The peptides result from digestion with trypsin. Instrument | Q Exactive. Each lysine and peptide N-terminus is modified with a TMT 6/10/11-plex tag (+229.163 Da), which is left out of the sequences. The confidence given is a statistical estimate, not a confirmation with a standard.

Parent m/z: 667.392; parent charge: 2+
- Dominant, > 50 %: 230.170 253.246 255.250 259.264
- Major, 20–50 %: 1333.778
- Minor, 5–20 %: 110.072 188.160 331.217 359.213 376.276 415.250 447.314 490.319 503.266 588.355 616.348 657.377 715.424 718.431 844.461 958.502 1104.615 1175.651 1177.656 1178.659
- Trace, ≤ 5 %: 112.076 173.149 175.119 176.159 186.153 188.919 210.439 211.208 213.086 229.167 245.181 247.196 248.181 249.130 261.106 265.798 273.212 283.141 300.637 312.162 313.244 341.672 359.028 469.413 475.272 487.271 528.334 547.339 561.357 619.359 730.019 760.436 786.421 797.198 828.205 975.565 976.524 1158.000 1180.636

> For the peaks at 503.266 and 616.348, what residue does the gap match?
The residue matching the gap of 113.082 is leucine or isoleucine (L/I), residue mass 113.084.

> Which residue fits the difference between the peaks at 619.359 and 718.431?
The spacing comes out at 99.072. That corresponds to valine (V), residue mass 99.068.

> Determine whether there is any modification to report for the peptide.
No, nothing to report.

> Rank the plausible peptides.
EGSIVENK
ID confidence: 0.99
Competing matches: none in contention

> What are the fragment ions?
230.170  intact tag
331.217  a1+
359.213  b1+
376.276  y1+
475.272  a3+
490.319  y2+
503.266  b3+
588.355  a4+
616.348  b4+
619.359  y3+
715.424  b5+
718.431  y4+
844.461  b6+
958.502  b7+
975.565  y7+
1333.778  p+

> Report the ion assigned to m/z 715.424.
m/z: 715.424 | Ion: b5+ | Description: the first 5 residues (EGSIV), charge 1+

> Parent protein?
Short-chain dehydrogenase/reductase (KIW84_045182, A0A9D4XKH2, Pisum sativum), residues 207 to 214.

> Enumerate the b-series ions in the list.
b1, b3, b4, b5, b6 and b7.

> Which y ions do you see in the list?
y1, y2, y3, y4 and y7.